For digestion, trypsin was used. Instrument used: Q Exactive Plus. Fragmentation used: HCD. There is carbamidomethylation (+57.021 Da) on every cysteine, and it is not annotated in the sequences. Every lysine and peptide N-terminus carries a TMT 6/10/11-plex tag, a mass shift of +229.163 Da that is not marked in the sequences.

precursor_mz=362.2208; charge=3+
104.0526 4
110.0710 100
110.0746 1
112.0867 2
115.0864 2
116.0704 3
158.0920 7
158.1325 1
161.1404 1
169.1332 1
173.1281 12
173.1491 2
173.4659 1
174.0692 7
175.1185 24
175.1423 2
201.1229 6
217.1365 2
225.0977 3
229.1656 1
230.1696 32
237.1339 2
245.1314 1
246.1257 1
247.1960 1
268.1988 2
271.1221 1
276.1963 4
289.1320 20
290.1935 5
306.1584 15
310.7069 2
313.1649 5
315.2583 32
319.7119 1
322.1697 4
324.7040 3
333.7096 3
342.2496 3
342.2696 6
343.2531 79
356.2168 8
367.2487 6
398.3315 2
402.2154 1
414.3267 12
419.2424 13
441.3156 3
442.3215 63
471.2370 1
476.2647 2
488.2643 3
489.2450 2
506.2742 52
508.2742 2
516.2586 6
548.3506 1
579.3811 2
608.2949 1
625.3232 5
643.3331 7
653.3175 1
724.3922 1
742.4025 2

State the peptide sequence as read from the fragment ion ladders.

Since the precursor at m/z 362.2208 has charge 3+, its neutral mass is 1083.641 Da.

The y series goes from the C-terminus, and its starting value is water plus a proton (19.018):
y1 175.1185: +156.1007 = R
y2 306.1584: +131.0399 = M
y3 419.2424: +113.0840 = L/I
y4 506.2742: +87.0318 = S
y5 643.3331: +137.0589 = H
y6 742.4025: +99.0694 = V
Going from the last y ion to the whole peptide (MH+): 342.25 = L/I with the terminal +229.16

For the b series, read from the N-terminus and start from a proton (1.007):
b1 343.2531: +342.2458 = L/I with the terminal +229.16
b2 442.3215: +99.0684 = V
b3 579.3811: +137.0596 = H

Match = IVHSIMR, mass (calc.) = 1083.643 Da. Caveat: nothing in these steps tells L from I.

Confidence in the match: almost certain, 99%
Explained peaks: 104.0526 imm M | 110.0710 imm H | 112.0867 imm R-NH3 | 158.0920 y1-NH3 | 173.1281 SI-CO internal | 175.1185 y1 | 201.1229 SI internal | 217.1365 IM-CO internal | 225.0977 HS internal | 230.1696 whole tag | 237.1339 VH internal | 245.1314 IM internal | 289.1320 y2-NH3 | 290.1935 b3++ | 306.1584 y2 | 313.1649 y5-H2O++ | 315.2583 a1 | 322.1697 y5++ | 324.7040 b4-H2O++ | 333.7096 b4++ | 343.2531 b1 | 356.2168 parent-H2O+++ | 402.2154 y3-NH3 | 414.3267 a2 | 419.2424 y3 | 442.3215 b2 | 488.2643 y4-H2O | 489.2450 y4-NH3 | 506.2742 y4 | 579.3811 b3 | 625.3232 y5-H2O | 643.3331 y5 | 724.3922 y6-H2O | 742.4025 y6